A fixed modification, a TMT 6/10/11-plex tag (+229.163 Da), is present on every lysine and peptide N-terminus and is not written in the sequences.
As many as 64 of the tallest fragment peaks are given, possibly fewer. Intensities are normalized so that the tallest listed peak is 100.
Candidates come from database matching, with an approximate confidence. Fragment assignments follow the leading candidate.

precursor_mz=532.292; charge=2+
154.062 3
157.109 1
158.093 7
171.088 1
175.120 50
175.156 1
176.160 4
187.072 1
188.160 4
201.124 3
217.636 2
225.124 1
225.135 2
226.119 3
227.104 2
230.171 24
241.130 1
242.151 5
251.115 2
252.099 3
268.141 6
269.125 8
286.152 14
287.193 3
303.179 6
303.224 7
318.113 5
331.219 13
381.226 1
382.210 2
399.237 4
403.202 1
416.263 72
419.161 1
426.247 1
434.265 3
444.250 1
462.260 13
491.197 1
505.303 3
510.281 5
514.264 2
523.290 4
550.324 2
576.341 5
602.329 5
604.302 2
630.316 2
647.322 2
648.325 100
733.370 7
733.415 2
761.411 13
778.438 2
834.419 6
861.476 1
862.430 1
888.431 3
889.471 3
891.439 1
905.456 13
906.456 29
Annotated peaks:
* 157.11 = y1-18
* 158.09 = y1-17
* 175.12 = y1
* 187.07 = internal AD
* 230.17 = intact tag
* 242.15 = internal IQ
* 286.15 = y2-17
* 303.18 = y2
* 303.22 = a1
* 318.11 = internal MAD
* 331.22 = b1
* 399.24 = y3-17
* 416.26 = y3
* 434.27 = a2
* 444.25 = b2-18
* 462.26 = b2
* 505.30 = a3
* 514.26 = y4-17
* 523.29 = parent-18^2
* 602.33 = y5
* 630.32 = b4-18
* 648.33 = b4
* 733.37 = y6
* 733.42 = a5
* 761.41 = b5
* 861.48 = a6
* 889.47 = b6
Leading candidate: TMADIQR
Confidence in the match: 98%
Other possibilities: none close
Modified residues: only the fixed ones | Chemical formula: C41[13C]4H79N12[15N]O14S | Order taken from the database: A3-D4

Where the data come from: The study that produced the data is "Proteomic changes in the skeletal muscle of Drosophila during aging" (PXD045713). The sample material stems from Drosophila melanogaster. Conditions of this sample: run type: fraction series; strain: w1118; material: thorax (skeletal muscle), male; mixed conditions: age 1 week and 8 weeks; fraction: 14. The digest was prepared with trypsin. Mass spectrometer: Orbitrap Fusion. Fragmentation method: HCD.